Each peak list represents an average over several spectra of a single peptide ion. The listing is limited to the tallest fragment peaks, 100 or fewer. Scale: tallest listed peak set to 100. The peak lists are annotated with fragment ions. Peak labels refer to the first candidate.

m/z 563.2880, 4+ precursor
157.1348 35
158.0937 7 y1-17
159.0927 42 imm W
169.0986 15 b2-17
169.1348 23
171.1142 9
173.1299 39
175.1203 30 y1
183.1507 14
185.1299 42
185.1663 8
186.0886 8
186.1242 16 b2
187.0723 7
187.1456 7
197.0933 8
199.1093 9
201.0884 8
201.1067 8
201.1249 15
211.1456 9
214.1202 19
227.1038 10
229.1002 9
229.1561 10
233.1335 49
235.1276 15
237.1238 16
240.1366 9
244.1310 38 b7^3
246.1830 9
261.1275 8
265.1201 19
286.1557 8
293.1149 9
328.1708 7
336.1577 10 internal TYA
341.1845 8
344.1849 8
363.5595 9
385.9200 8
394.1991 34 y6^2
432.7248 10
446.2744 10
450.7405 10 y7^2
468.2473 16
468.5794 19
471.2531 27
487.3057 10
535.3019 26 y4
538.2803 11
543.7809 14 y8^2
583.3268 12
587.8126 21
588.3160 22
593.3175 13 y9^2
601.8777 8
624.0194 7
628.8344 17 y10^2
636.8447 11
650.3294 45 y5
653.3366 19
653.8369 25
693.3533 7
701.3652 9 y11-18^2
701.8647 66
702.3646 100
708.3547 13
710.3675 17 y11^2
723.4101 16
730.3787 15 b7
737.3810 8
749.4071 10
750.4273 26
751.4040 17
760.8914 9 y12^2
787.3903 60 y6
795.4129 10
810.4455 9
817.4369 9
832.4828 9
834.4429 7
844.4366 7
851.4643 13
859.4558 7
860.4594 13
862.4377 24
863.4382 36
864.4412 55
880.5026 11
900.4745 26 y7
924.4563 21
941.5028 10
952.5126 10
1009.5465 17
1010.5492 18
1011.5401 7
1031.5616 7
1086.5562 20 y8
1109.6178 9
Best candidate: KGEETGKTYAVWLHDFNVR (0.99)
Monoisotopic mass: 2249.1229 Da
Explained intensity: 27%
Bonds covered: 11 of 18
Source protein: tRNA (adenine(37)-N6)-methyltransferase (trmO, P28634)
Organism: Escherichia coli
Residues whose order the peaks leave open: K1-G2, E3-K7, F16-V18

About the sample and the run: Organism of origin: Escherichia coli. Fragmentation = HCD.